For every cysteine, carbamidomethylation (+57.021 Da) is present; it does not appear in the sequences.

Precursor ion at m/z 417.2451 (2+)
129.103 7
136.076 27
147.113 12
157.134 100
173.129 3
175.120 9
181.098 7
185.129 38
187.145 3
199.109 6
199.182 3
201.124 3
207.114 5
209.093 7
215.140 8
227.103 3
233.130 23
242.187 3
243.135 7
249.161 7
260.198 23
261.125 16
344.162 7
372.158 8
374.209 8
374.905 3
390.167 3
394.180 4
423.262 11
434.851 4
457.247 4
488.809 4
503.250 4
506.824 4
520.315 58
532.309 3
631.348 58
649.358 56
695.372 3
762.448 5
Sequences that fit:
#1 AIEPYLK | 0.98
Molecular formula: C40H64N8O11
Theoretical neutral mass: 832.4695 Da
Backbone bonds with an ion: 6 of 6
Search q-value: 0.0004
Observed mass: 832.476 Da
Residues whose order the peaks leave open: none
Peaks accounted for:
129.103 7 y1-H2O+
136.076 27 imm. Y
147.113 12 y1+
157.134 100 a2+
173.129 3 ?
175.120 9 ?
181.098 7 ?
185.129 38 b2+
187.145 3 ?
199.109 6 EP-CO internal
199.182 3 ?
201.124 3 ?
207.114 5 ?
209.093 7 EP-H2O internal
215.140 8 IE-CO internal
227.103 3 EP internal
233.130 23 PY-CO internal
242.187 3 y2-H2O+
243.135 7 IE internal
249.161 7 ?
260.198 23 y2+
261.125 16 PY internal
344.162 7 ?
372.158 8 EPY-H2O internal
374.209 8 PYL internal
374.905 3 ?
390.167 3 EPY internal
394.180 4 ?
423.262 11 y3+
434.851 4 ?
457.247 4 ?
488.809 4 ?
503.250 4 IEPY internal
506.824 4 ?
520.315 58 y4+
532.309 3 ?
631.348 58 y5-H2O+
649.358 56 y5+
695.372 3 ?
762.448 5 y6+

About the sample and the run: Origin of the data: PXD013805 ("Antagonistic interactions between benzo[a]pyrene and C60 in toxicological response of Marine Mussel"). The sample is from Mytilus galloprovincialis. Conditions of this sample: material: digestive gland. The peptides result from digestion with trypsin. Recorded on LTQ Orbitrap Velos.